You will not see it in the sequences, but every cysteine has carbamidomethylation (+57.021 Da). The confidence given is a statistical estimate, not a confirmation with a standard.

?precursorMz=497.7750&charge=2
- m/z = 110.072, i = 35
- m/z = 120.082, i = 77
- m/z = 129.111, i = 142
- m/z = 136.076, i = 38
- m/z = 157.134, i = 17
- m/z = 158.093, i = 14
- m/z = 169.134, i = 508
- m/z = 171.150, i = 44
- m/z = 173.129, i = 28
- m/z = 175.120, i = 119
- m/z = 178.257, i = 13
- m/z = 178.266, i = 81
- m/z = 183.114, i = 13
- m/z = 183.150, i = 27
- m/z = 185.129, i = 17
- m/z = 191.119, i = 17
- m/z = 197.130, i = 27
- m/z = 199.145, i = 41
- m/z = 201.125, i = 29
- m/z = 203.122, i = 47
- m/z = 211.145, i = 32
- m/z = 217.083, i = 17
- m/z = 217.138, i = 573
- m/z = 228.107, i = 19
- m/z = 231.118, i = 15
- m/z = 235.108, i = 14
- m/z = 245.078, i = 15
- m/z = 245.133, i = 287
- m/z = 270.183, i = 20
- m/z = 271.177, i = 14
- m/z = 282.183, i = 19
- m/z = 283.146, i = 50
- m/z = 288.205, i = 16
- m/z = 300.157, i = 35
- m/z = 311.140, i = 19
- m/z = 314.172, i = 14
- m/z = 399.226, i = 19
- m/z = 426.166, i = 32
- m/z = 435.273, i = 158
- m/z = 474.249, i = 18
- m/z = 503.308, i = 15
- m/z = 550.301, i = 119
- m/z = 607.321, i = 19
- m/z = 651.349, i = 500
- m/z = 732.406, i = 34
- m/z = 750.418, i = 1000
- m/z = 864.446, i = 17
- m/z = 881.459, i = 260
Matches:
* LMVTDFIR (high, 99%)
Mods: none | Mass error: +3.7 ppm | Bonds covered: 7 of 7 | Taxon: Rhizobium etli | Observed mass: 993.535 Da | Order not fixed by the main ion series: none
Marked peaks: 175.12 y1, 288.21 y2, 435.27 y3, 550.30 y4, 651.35 y5, 750.42 y6, 881.46 y7, 245.13 b2, 158.09 y1-NH3, 271.18 y2-NH3, 732.41 y6-H2O, 217.14 a2, 173.13 internal VT-CO, 183.11 internal VT-H2O, 201.13 internal VT, 203.12 internal MV-CO, 217.08 internal TD, 231.12 internal MV, 120.08 Imm-F

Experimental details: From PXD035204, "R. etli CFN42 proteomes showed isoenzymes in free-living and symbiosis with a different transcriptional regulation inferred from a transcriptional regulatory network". Species: Rhizobium etli CFN 42. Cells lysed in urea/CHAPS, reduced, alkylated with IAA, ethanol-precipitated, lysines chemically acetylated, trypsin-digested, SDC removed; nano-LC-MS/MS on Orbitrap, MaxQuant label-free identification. Sample details: strain: CFN42; material: bacteroids from root nodules; setting: symbiosis with Phaseolus vulgaris; time: 18 days post-inoculation. Digestion of the proteins employed trypsin. Instrument: LTQ (fragmentation by HCD).